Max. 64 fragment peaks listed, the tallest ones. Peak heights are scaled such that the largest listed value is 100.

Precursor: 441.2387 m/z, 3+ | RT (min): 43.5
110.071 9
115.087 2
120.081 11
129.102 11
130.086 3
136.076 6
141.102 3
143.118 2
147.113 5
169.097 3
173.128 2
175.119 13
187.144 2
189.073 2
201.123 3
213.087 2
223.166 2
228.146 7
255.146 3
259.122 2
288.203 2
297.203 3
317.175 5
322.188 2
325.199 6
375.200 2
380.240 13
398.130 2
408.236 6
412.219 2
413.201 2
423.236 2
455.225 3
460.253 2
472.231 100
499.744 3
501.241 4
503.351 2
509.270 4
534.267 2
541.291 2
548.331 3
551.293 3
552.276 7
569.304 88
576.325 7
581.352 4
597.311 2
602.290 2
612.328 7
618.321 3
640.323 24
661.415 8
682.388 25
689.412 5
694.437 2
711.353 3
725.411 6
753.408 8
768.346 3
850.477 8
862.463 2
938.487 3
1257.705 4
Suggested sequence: RAPM[Oxidation]PALPPAER (99%)
Calculated monoisotopic mass: 1320.6972 Da
Precursor mass error: -2.2 ppm
Share of listed intensity explained: 67%
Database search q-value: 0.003
Stretches of unproven order: R1-A2, P5-A6, A10-E11
Fragment matches:
* 175.119 = y1
* 375.200 = y3
* 569.304 = y5
* 682.388 = y6
* 228.146 = b2
* 325.199 = b3
* 472.231 = b4
* 640.323 = b6
* 753.408 = b7
* 455.225 = y4-NH3
* 551.293 = y5-H2O
* 552.276 = y5-NH3
* 408.236 = b4-CH4SO
* 576.325 = b6-CH4SO
* 689.412 = b7-CH4SO
* 297.203 = a3
* 612.328 = a6
* 725.411 = a7
* 141.102 = int. AP-CO
* 169.097 = int. AP

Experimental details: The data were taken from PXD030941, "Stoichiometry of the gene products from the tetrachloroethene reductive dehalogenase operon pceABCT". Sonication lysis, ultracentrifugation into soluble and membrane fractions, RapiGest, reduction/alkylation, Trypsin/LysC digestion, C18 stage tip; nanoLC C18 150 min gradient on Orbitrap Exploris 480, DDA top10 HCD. Digestion enzyme: trypsin. Which instrument? Orbitrap Exploris 480.